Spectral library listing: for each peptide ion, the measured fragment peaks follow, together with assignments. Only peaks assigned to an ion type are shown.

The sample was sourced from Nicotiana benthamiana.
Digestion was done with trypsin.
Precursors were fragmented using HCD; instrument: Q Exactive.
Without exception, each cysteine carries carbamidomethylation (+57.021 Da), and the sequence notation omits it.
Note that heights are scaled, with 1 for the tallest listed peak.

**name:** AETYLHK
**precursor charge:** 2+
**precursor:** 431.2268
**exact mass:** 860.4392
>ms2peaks
790.4124,0.145 [y6]; 772.4005,0.132 [y6-H2O]; 661.3671,0.749 [y5]; 643.3584,0.094 [y5-H2O]; 560.3198,0.234 [y4]; 515.2611,0.156 [TYLH internal]; 447.1903,0.021 [b4-H2O]; 422.2232,0.043 [parent-H2O^2]
414.2135,0.074 [YLH internal]; 397.2563,0.230 [y3]; 395.7083,0.025 [y6^2]; 386.7037,0.163 [y6-H2O^2]; 379.2459,0.029 [y3-H2O]; 331.1866,0.073 [y5^2]; 322.1823,0.019 [y5-H2O^2]; 302.1344,0.069 [b3]
284.1718,0.563 [y2]; 284.1228,0.042 [b3-H2O]; 280.6621,0.027 [y4^2]; 266.1612,0.258 [y2-H2O]; 265.1180,0.091 [TY internal]; 251.1501,0.165 [LH internal]; 237.1232,0.113 [TY-CO internal]; 231.0978,0.015 [ET internal]
223.1553,0.049 [LH-CO internal]; 213.0876,0.032 [ET-H2O internal]; 203.1020,0.013 [ET-CO internal]; 201.0871,0.505 [b2]; 173.0923,1.000 [a2]
$$$$
Probability correct: 99%

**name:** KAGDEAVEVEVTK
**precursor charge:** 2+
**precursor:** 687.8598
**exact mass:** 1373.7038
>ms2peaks
1246.6155,0.889 [y12]; 1228.6056,0.189 [b12]; 1210.5936,0.084 [b12-H2O]; 1175.5751,0.807 [y11]; 1127.5577,0.521 [b11]; 1118.5541,0.125 [y10]; 1099.5542,0.082 [a11]; 1028.4890,0.882 [b10]
1011.4663,0.119 [b10-NH3]; 1003.5267,0.308 [y9]; 899.4446,0.458 [b9]; 874.4872,0.286 [y8]; 803.4557,0.208 [y7]; 800.3773,0.474 [b8]; 704.3781,0.320 [y6]; 679.3466,0.581 [parent-NH3^2]
678.8468,0.375 [parent-H2O^2]; 671.3339,0.277 [b7]; 614.8055,0.084 [b12^2]; 575.3398,0.256 [y5]; 572.2695,0.137 [b6]; 514.7459,0.103 [b10^2]; 501.2304,0.128 [b5]; 476.2708,0.263 [y4]
373.1339,0.070 [AGDE internal]; 372.1874,0.287 [b4]; 355.1617,0.091 [b4-NH3]; 347.2277,0.311 [y3]; 248.1602,1.000 [y2]; 230.1497,0.208 [y2-H2O]; 229.1177,0.104 [VE internal]; 201.1231,0.108 [VT internal]
200.1394,0.235 [b2]; 183.1122,0.111 [b2-NH3]
$$$$
Probability correct: 99%

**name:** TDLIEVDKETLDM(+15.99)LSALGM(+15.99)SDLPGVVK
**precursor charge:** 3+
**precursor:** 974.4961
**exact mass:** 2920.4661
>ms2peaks
1379.6965,0.083 [b26-NH3^2]; 1372.6760,0.200 [b12]; 1289.6654,0.193 [y13]; 1257.6490,0.150 [b11]; 1239.6469,0.095 [b11-H2O]; 1202.6305,0.208 [y12]; 1144.5807,0.174 [b10]; 1138.6445,0.078 [y12-CH4SO]
1131.6097,0.273 [y11]; 1045.5167,0.112 [b19-H2O^2]; 1018.5247,1.000 [y10]; 961.5067,0.174 [y9]; 954.5267,0.270 [y10-CH4SO]; 887.4323,0.120 [b16-NH3^2]; 814.4732,0.264 [y8]; 760.3631,0.167 [b13^2]
727.4313,0.100 [y7]; 686.8533,0.180 [b12^2]; 671.3520,0.092 [b6]; 612.4100,0.203 [y6]; 572.2915,0.159 [b5]; 566.3125,0.082 [y11^2]; 499.3238,0.647 [y5]; 443.2504,0.184 [b4]
353.2198,0.117 [PGVV internal]; 330.1671,0.438 [b3]; 254.1498,0.108 [PGV internal]; 246.1809,0.246 [y2]; 243.1329,0.091 [IE internal]; 242.1487,0.097 [ALG internal]; 229.1175,0.075 [DL internal]; 217.0807,0.160 [b2]
215.1387,0.086 [TL internal]; 211.1434,0.137 [LP internal]; 201.1227,0.095 [LS internal]; 185.1277,0.079 [AL internal]; 155.0814,0.112 [PG internal]
$$$$
Probability correct: 99%

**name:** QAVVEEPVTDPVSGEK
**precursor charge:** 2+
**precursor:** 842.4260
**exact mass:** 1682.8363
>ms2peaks
1484.7423,0.107 [y14]; 1385.6769,0.371 [y13]; 1367.6675,0.024 [y13-H2O]; 1286.6071,0.357 [y12]; 1268.5984,0.085 [y12-H2O]; 1157.5640,0.261 [y11]; 1140.5359,0.035 [y11-NH3]; 1139.5573,0.083 [y11-H2O]
1050.5089,0.047 [b10-H2O]; 1028.5232,1.000 [y10]; 1010.5141,0.033 [y10-H2O]; 834.4271,0.055 [b8-H2O]; 833.4137,0.238 [parent-H2O^2]; 832.3988,0.144 [y8]; 731.3547,0.087 [y7]; 656.3241,0.075 [b6]
638.3119,0.071 [b6-H2O]; 616.3289,0.595 [y6]; 609.3276,0.019 [PVTDPV internal]; 598.3234,0.027 [y6-H2O]; 527.2861,0.044 [b5]; 514.7658,0.060 [y10^2]; 510.2535,0.073 [b5-NH3]; 509.2706,0.051 [b5-H2O]
470.2248,0.030 [PVSGE internal]; 457.2306,0.024 [y9-H2O^2]; 420.2082,0.092 [y4]; 413.2028,0.057 [PVTD internal]; 398.2399,0.068 [b4]; 381.2120,0.138 [b4-NH3]; 380.2294,0.052 [b4-H2O]; 358.1624,0.055 [VEE internal]
333.1775,0.024 [y3]; 328.1865,0.028 [VVE internal]; 299.1705,0.461 [b3]; 282.1427,0.114 [b3-NH3]; 281.1601,0.099 [b3-H2O]; 271.1761,0.050 [a3]; 259.0916,0.050 [EE internal]; 229.1169,0.115 [VE internal]
201.1233,0.019 [VT internal]; 200.1025,0.245 [b2]; 199.1435,0.027 [VV internal]; 197.1272,0.027 [PV internal]; 183.0757,0.037 [b2-NH3]; 182.0919,0.075 [b2-H2O]; 172.1077,0.120 [a2]; 171.1488,0.041 [VV-CO internal]
169.1331,0.029 [PV-CO internal]
$$$$
Probability correct: 99%